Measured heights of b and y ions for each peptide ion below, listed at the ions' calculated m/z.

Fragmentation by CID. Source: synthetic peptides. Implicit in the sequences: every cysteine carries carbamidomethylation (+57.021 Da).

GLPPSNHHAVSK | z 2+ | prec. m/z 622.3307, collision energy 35
234.145 [11] [y2] 333.213 [5] [y3] 352.180 [4] [b7^2] 365.218 [2] [b4]
404.250 [11] [y4] 440.225 [3] [y8^2] 488.752 [9] [y9^2] 537.278 [1000] [y10^2]
541.309 [8] [y5] 549.278 [16] [b11^2] 566.293 [13] [b6] 593.820 [21] [y11^2]
678.368 [9] [y6] 703.352 [9] [b7] 792.411 [20] [y7] 840.411 [24] [b8]
879.443 [2] [y8] 911.448 [6] [b9] 976.496 [38] [y9] 1010.517 [15] [b10]
1073.549 [10] [y10] 1097.549 [2] [b11]

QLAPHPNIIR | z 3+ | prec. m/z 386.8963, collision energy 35
175.119 [108] [y1] 201.147 [29] [y3^2] 242.150 [28] [b2] 258.169 [16] [y4^2]
274.153 [15] [b5^2] 288.203 [25] [y2] 306.695 [585] [y5^2] 313.187 [44] [b3]
375.224 [293] [y6^2] 379.701 [5] [b7^2] 401.287 [10] [y3] 423.751 [1000] [y7^2]
436.243 [12] [b8^2] 459.269 [452] [y8^2] 515.330 [24] [y4] 515.811 [27] [y9^2]
547.299 [284] [b5] 612.383 [52] [y5] 644.352 [7] [b6] 749.442 [2] [y6]
846.494 [1] [y7] 871.478 [1] [b8]

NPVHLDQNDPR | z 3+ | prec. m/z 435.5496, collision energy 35
175.119 [9] [y1] 194.103 [2] [y3^2] 212.103 [10] [b2] 224.619 [1] [b4^2]
251.124 [4] [y4^2] 272.172 [546] [y2] 311.171 [6] [b3] 315.154 [7] [y5^2]
338.674 [13] [b6^2] 372.667 [7] [y6^2] 387.199 [12] [y3] 429.209 [16] [y7^2]
448.230 [6] [b4] 501.242 [56] [y4] 517.239 [1000] [b9^2] 547.273 [30] [y9^2]
561.314 [9] [b5] 565.765 [6] [b10^2] 595.799 [28] [y10^2] 629.300 [7] [y5]
676.341 [11] [b6] 744.327 [1] [y6] 804.400 [11] [b7] 857.411 [1] [y7]
918.443 [1] [b8]

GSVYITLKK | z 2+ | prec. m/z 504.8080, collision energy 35
145.061 [4] [b2] 147.113 [31] [y1] 244.129 [85] [b3] 245.173 [7] [y4^2]
275.208 [61] [y2] 301.715 [1] [y5^2] 383.247 [148] [y6^2] 388.292 [86] [y3]
407.193 [101] [b4] 431.755 [2] [b8^2] 432.781 [665] [y7^2] 476.297 [152] [y8^2]
489.340 [454] [y4] 520.277 [32] [b5] 602.424 [628] [y5] 621.324 [35] [b6]
734.408 [67] [b7] 765.487 [1000] [y6] 862.503 [18] [b8] 864.555 [103] [y7]
951.587 [1] [y8]

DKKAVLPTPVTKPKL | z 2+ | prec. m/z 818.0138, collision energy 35
244.129 [22] [b2] 260.197 [12] [y2] 357.250 [125] [y3] 372.224 [45] [b3]
427.261 [58] [b8^2] 442.284 [3] [y8^2] 443.261 [65] [b4] 485.345 [47] [y4]
490.811 [9] [y9^2] 525.321 [25] [b10^2] 542.330 [153] [b5] 547.353 [7] [y10^2]
586.392 [63] [y5] 632.405 [33] [y12^2] 639.893 [39] [b12^2] 655.414 [569] [b6]
685.461 [20] [y6] 688.419 [126] [b13^2] 696.453 [363] [y13^2] 752.466 [458] [b7]
760.500 [696] [y14^2] 782.513 [184] [y7] 853.514 [51] [b8] 883.561 [26] [y8]
950.567 [2] [b9] 980.614 [1000] [y9] 1049.635 [64] [b10] 1093.698 [415] [y10]
1150.683 [37] [b11] 1192.766 [181] [y11] 1263.803 [188] [y12] 1278.778 [240] [b12]
1375.831 [10] [b13] 1391.898 [17] [y13]

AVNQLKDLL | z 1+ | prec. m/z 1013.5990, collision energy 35
285.156 [2] [b3] 360.213 [1] [y3] 413.214 [48] [b4] 488.308 [115] [y4]
526.298 [205] [b5] 601.392 [64] [y5] 654.393 [66] [b6] 729.451 [17] [y6]
769.420 [387] [b7] 843.493 [90] [y7] 882.504 [1000] [b8] 942.562 [4] [y8]

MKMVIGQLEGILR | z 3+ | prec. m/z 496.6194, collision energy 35
175.119 [73] [y1] 196.095 [3] [b3^2] 201.147 [10] [y3^2] 260.143 [82] [b2]
288.203 [173] [y2] 294.179 [58] [y5^2] 302.171 [12] [b5^2] 350.721 [169] [y6^2]
391.183 [13] [b3] 394.712 [182] [b7^2] 401.287 [105] [y3] 414.751 [55] [y7^2]
443.261 [369] [y8^2] 451.254 [369] [b8^2] 458.309 [1000] [y4] 490.252 [278] [b4]
515.775 [252] [b9^2] 544.286 [46] [b10^2] 549.338 [27] [y10^2] 587.351 [884] [y5]
600.828 [132] [b11^2] 603.336 [532] [b5] 614.858 [196] [y11^2] 657.370 [45] [b12^2]
660.357 [60] [b6] 678.905 [139] [y12^2] 700.435 [375] [y6] 788.416 [230] [b7]
828.494 [16] [y7] 885.515 [44] [y8] 901.500 [78] [b8] 998.599 [9] [y9]
1030.542 [5] [b9] 1087.564 [8] [b10]

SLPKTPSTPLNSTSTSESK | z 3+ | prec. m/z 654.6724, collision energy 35
201.123 [43] [b2] 234.145 [16] [y2] 276.137 [1] [y5^2] 298.176 [3] [b3]
356.205 [2] [b7^2] 363.187 [17] [y3] 370.177 [3] [y7^2] 406.729 [13] [b8^2]
413.693 [2] [y8^2] 426.271 [4] [b4] 450.219 [42] [y4] 455.256 [22] [b9^2]
470.715 [50] [y9^2] 511.798 [136] [b10^2] 527.257 [23] [y10^2] 527.319 [23] [b5]
551.267 [73] [y5] 568.819 [94] [b11^2] 575.783 [346] [y11^2] 612.335 [222] [b12^2]
624.372 [20] [b6] 626.307 [45] [y12^2] 638.299 [194] [y6] 662.859 [16] [b13^2]
669.823 [5] [y13^2] 706.375 [49] [b14^2] 711.404 [19] [b7] 718.349 [41] [y14^2]
739.347 [143] [y7] 756.899 [39] [b15^2] 768.873 [19] [y15^2] 812.451 [257] [b8]
826.379 [127] [y8] 832.921 [11] [y16^2] 864.936 [74] [b17^2] 881.447 [1000] [y17^2]
909.504 [10] [b9] 937.989 [13] [y18^2] 940.422 [165] [y9] 1022.588 [51] [b10]
1053.506 [11] [y10] 1136.631 [7] [b11] 1150.559 [19] [y11] 1223.663 [2] [b12]
1251.606 [1] [y12]

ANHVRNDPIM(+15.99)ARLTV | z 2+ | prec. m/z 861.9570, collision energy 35
323.146 [6] [b3] 410.241 [2] [y7^2] 422.215 [9] [b4] 452.723 [1] [b8^2]
488.319 [8] [y4] 509.265 [7] [b9^2] 516.281 [3] [y9^2] 559.356 [10] [y5]
573.303 [11] [y10^2] 578.316 [12] [b5] 651.353 [2] [y11^2] 692.359 [15] [b6]
696.352 [12] [b12^2] 700.888 [10] [y12^2] 706.392 [8] [y6] 769.417 [23] [y13^2]
803.418 [16] [b14^2] 807.386 [1000] [b7] 819.476 [10] [y7] 826.438 [17] [y14^2]
904.438 [2] [b8] 916.528 [646] [y8] 1017.522 [11] [b9] 1031.555 [3] [y9]
1145.598 [2] [y10] 1164.558 [8] [b10] 1235.595 [4] [b11] 1301.699 [3] [y11]
1400.768 [2] [y12]